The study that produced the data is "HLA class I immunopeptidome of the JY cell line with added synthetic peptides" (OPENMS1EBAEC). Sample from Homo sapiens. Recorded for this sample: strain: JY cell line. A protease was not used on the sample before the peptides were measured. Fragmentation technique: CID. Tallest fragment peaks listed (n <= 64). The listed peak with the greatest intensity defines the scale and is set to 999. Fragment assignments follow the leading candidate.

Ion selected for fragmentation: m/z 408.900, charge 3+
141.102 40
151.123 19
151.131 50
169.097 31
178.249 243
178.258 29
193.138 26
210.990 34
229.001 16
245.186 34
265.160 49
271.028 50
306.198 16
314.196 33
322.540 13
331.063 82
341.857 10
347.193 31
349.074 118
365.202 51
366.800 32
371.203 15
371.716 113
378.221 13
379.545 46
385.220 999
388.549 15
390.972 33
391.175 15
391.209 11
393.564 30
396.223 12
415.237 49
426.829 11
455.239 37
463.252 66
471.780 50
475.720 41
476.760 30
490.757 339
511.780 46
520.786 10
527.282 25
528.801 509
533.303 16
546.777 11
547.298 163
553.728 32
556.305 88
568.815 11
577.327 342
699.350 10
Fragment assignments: y2 (245.186) | y4++ (265.160) | y7++ (415.237) | y8++ (471.780) | y9++ (528.801) | y10++ (577.327) | y10+++ (385.220) | b2 (169.097) | b4 (396.223) | b9++ (490.757) | b10++ (547.298) | y10-NH3++ (568.815) | a2 (141.102) | int(RSF) (391.209)
Hits:
1) APNLGRSFHIL [0.99]
Mods: none | Molecular formula: C56H89N17O14 | Bond coverage: 7 of 10 | Species: Homo sapiens | Residues the ladder does not order: G5-S7, F8-H9